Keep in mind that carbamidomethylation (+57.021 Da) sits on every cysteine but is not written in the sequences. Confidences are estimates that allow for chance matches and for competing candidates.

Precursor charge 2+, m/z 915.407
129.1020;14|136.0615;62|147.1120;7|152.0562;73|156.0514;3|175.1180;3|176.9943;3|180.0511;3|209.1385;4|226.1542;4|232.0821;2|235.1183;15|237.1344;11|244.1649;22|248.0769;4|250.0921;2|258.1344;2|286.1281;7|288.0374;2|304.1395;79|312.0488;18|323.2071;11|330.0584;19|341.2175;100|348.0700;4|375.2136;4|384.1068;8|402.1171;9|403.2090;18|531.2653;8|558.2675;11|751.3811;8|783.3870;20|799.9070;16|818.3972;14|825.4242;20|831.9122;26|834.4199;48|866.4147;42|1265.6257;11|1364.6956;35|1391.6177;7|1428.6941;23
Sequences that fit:
1. S(ph)PHVQTM(ox)QGPLGCPPK - firm
Modifications: phosphorylation on S1 and oxidation on M7 | Intensity explained: 66% | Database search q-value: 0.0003 | Taxon: Mus musculus | Neutral mass: 1828.799 Da | Residues whose order the peaks leave open: V4-Q8, G9-L11, G12-C13
Labelled peaks: 147.1120: y1, 244.1649: y2, 341.2175: y3, 558.2675: y5, 825.4242: y8, 1428.6941: y13, 783.3870: y14(2+), 831.9122: y15(2+), 402.1171: b3, 129.1020: y1-H2O, 226.1542: y2-H2O, 323.2071: y3-H2O, 751.3811: y7-NH3, 1265.6257: y12-CH4SO, 1364.6956: y13-CH4SO, 799.9070: y15-CH4SO(2+), 304.1395: b3-H3PO4, 384.1068: b3-H2O, 403.2090: b4-H3PO4, 531.2653: b5-H3PO4, 1391.6177: b13-H3PO4, 866.4147: precursor-H3PO4(2+), 209.1385: internal HV-CO, 235.1183: internal PH, 237.1344: internal HV

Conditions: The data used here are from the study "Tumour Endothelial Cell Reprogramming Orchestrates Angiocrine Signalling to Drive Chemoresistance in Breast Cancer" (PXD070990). The sample derives from Mus musculus. Cells lysed in 8 M urea, reduced, alkylated, trypsin-bead digested, C18 desalted; phosphopeptides enriched with TiO2; label-free LC-MS/MS on Q Exactive, Mascot search, Pescal quantification. Recorded for this sample: strain: MMTV-PyMT tumour-derived cancer cells; material: cultured tumour epithelial cells; time: 2 days; extract: phosphopeptides (TiO2 enrichment). Proteins were proteolysed with trypsin. The experiment used Q Exactive as its mass spectrometer.